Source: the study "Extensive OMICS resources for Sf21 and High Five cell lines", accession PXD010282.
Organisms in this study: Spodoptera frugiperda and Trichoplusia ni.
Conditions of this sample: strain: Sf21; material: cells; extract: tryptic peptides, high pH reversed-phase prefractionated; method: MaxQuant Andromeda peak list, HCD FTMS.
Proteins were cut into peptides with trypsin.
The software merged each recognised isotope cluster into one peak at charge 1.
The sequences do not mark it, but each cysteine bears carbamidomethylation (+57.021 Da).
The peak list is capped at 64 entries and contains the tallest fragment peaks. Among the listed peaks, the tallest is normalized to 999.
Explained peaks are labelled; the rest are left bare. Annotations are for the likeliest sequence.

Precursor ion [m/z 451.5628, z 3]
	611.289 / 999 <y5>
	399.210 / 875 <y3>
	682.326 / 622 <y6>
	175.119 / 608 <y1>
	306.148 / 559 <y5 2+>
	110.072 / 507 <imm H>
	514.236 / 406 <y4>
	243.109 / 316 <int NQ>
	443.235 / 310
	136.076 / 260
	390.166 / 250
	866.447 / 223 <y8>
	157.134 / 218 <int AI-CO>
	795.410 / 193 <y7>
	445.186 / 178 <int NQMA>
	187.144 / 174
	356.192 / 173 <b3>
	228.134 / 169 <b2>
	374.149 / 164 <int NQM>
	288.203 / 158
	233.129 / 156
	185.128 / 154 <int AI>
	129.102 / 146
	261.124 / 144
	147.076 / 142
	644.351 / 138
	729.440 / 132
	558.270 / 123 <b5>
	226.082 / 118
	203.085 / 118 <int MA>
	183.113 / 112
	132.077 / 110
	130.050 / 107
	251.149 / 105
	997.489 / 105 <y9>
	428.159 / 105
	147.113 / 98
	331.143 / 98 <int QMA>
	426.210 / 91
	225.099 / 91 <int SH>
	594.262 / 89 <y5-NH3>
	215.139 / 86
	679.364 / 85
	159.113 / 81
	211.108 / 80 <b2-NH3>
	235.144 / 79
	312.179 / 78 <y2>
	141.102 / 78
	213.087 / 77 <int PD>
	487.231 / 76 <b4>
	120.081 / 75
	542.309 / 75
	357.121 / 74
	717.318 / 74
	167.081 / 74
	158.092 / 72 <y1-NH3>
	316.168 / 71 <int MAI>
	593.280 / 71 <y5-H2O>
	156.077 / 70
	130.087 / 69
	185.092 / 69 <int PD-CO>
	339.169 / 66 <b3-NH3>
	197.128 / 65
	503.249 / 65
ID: INQMAIAPDSHR, secure, 99%
PTMs: none; Elemental formula: C56H93N19O18S; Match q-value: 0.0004; Precursor neutral mass: 1351.667 Da